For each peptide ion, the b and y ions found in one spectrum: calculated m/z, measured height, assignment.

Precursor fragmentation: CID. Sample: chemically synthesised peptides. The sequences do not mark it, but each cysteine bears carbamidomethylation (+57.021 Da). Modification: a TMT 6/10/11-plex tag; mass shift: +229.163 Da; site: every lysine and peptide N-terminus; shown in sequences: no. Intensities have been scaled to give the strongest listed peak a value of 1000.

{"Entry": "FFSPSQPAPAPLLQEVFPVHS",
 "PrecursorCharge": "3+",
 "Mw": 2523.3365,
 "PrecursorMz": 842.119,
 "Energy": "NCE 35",
 "mz": [1601.869, 1582.883, 1469.799, 1433.779, 1265.689, 1259.662, 1091.572, 1055.552, 957.510, 942.468, 923.482, 865.467, 814.409, 801.438, 795.424, 717.393, 708.392, 685.367, 633.348, 611.339, 586.298, 528.280, 524.307, 439.230, 377.239, 243.109],
 "height": [20, 20, 41, 388, 163, 224, 633, 41, 20, 61, 857, 20, 82, 775, 82, 1000, 41, 82, 265, 286, 551, 41, 122, 775, 41, 20],
 "ann": ["y15", "b13", "b12", "y13", "y11", "b10", "b8", "y9", "y18^2", "y8", "b6", "y16^2", "y7", "y15^2", "b5", "y13^2", "b4", "y6", "y11^2", "b3", "y5", "y9^2", "b2", "y4", "b1", "y2"]}

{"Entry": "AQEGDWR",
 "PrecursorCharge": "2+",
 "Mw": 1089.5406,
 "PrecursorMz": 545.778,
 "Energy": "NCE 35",
 "mz": [916.436, 730.357, 558.308, 533.247, 429.266, 361.198, 301.207, 175.119],
 "height": [10, 950, 40, 20, 20, 1000, 20, 20],
 "ann": ["b6", "b5", "b3", "y4", "b2", "y2", "b1", "y1"]}

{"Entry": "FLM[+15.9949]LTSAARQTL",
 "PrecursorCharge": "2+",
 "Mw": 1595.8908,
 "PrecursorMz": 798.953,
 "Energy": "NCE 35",
 "mz": [960.547, 847.463, 746.416, 733.405, 618.852, 490.323, 377.239],
 "height": [1000, 1000, 1000, 1000, 1000, 1000, 1000],
 "ann": ["y9", "y8", "y7", "b11^2", "b9^2", "b2", "b1"]}

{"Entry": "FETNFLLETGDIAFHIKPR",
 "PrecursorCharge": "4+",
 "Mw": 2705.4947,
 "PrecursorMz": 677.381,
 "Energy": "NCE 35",
 "mz": [1223.651, 1094.608, 983.001, 981.524, 920.038, 868.440, 863.496, 812.451, 806.954, 742.514, 721.372, 691.909, 629.430, 613.695, 607.329, 605.885, 576.000, 549.343, 538.305, 513.824, 506.281, 495.291, 461.608, 440.290, 404.259, 272.172],
 "height": [10, 50, 210, 370, 100, 470, 850, 40, 1000, 860, 250, 740, 10, 80, 60, 180, 200, 150, 40, 80, 30, 30, 10, 30, 20, 20],
 "ann": ["b8", "b7", "b15^2", "b6", "y14^2", "b5", "y13^2", "b17^3", "y12^2", "y4", "b4", "y10^2", "y3", "y14^3", "b3", "y8^2", "y13^3", "y7^2", "y12^3", "y6^2", "b2", "y11^3", "y10^3", "y5^2", "y8^3", "y2"]}

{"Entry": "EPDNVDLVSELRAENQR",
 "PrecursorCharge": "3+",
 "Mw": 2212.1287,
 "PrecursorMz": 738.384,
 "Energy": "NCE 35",
 "mz": [1327.658, 1314.712, 1198.615, 1111.583, 1020.016, 1012.515, 955.987, 927.969, 899.431, 898.965, 886.485, 879.442, 834.444, 821.929, 798.925, 784.404, 764.908, 715.373, 685.335, 657.860, 617.300, 601.318, 571.292, 551.784, 546.263, 508.268, 443.746, 417.220, 387.204, 359.213, 303.178],
 "height": [50, 10, 10, 40, 130, 140, 40, 1000, 800, 210, 20, 30, 40, 660, 70, 40, 20, 30, 110, 710, 120, 20, 280, 20, 40, 10, 320, 140, 20, 260, 20],
 "ann": ["b10", "y11", "b9", "b8", "b16^2", "b7", "b15^2", "y16^2", "b6", "b14^2", "y7", "y15^2", "b13^2", "y14^2", "b12^2", "b5", "y13^2", "y12^2", "b4", "y11^2", "y5", "y10^2", "b3", "y9^2", "y4", "y8^2", "y7^2", "y3", "y6^2", "b1", "y2"]}

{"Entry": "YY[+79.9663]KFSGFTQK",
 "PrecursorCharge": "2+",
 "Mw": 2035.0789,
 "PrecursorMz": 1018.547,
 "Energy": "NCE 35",
 "mz": [1660.818, 1643.860, 1532.759, 1431.711, 1400.830, 1284.643, 1227.622, 1140.589, 1043.572, 993.521, 896.504, 830.912, 822.434, 809.472, 766.883, 752.450, 716.359, 700.919, 642.825, 636.263, 605.382, 504.334, 393.234, 376.276],
 "height": [290, 180, 70, 370, 200, 140, 60, 420, 450, 340, 1000, 180, 270, 570, 40, 180, 60, 100, 30, 150, 450, 270, 50, 600],
 "ann": ["b9", "y9", "b8", "b7", "y8", "b6", "b5", "b4", "y7", "b3", "y6", "b9^2", "y9^2", "y5", "b8^2", "y4", "b7^2", "y8^2", "b6^2", "b2", "y3", "y2", "b1", "y1"]}

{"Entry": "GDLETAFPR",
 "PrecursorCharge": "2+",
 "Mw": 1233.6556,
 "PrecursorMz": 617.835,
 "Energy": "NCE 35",
 "mz": [1060.551, 963.498, 948.479, 833.452, 816.430, 745.393, 720.367, 644.345, 591.325, 515.303, 490.277, 419.240, 417.229, 402.219, 287.192, 272.172, 175.119],
 "height": [100, 850, 90, 880, 670, 180, 130, 660, 870, 240, 100, 90, 20, 1000, 60, 170, 20],
 "ann": ["b8", "b7", "y8", "y7", "b6", "b5", "y6", "b4", "y5", "b3", "y4", "y3", "y7^2", "b2", "b1", "y2", "y1"]}

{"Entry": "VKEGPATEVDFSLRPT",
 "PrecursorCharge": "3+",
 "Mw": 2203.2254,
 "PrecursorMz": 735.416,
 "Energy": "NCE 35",
 "mz": [1518.743, 1389.701, 1332.679, 1270.741, 1235.627, 1164.589, 1141.698, 1063.542, 1043.091, 1040.651, 994.565, 969.613, 938.504, 934.499, 916.514, 872.561, 859.972, 835.431, 816.456, 815.539, 742.922, 720.404, 695.354, 686.497, 685.408, 666.843, 635.874, 618.317, 573.336, 571.353, 532.275, 520.829, 486.303, 485.310, 436.784, 408.273, 373.219, 343.752, 329.239, 217.118],
 "height": [22, 100, 67, 11, 33, 100, 11, 111, 11, 44, 156, 11, 233, 222, 144, 100, 222, 267, 211, 89, 1000, 911, 178, 122, 278, 56, 844, 22, 122, 267, 11, 289, 56, 122, 189, 367, 22, 78, 89, 22],
 "ann": ["y14", "y13", "y12", "b8", "y11", "y10", "b7", "y9", "b15^2", "b6", "b14^2", "b5", "y15^2", "y8", "b13^2", "b4", "b12^2", "y7", "b11^2", "b3", "b10^2", "y6", "y13^2", "b2", "b9^2", "y12^2", "b8^2", "y11^2", "y5", "b7^2", "y9^2", "b6^2", "y4", "b5^2", "b4^2", "b3^2", "y3", "b2^2", "b1", "y2"]}

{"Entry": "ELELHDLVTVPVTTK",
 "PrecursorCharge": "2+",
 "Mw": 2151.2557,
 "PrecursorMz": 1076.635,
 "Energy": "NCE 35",
 "mz": [1574.899, 1551.931, 1438.847, 1378.778, 1301.788, 1279.710, 1186.761, 1178.662, 1079.593, 974.608, 966.509, 873.561, 851.482, 776.469, 774.492, 714.424, 677.440, 601.339, 578.371, 477.323, 472.297, 376.276, 359.213],
 "height": [20, 50, 90, 100, 110, 50, 190, 270, 70, 270, 410, 130, 120, 50, 1000, 170, 20, 220, 120, 60, 40, 50, 40],
 "ann": ["b12", "y12", "y11", "b10", "y10", "b9", "y9", "b8", "b7", "y7", "b6", "y6", "b5", "y12^2", "y5", "b4", "y4", "b3", "y3", "y2", "b2", "y1", "b1"]}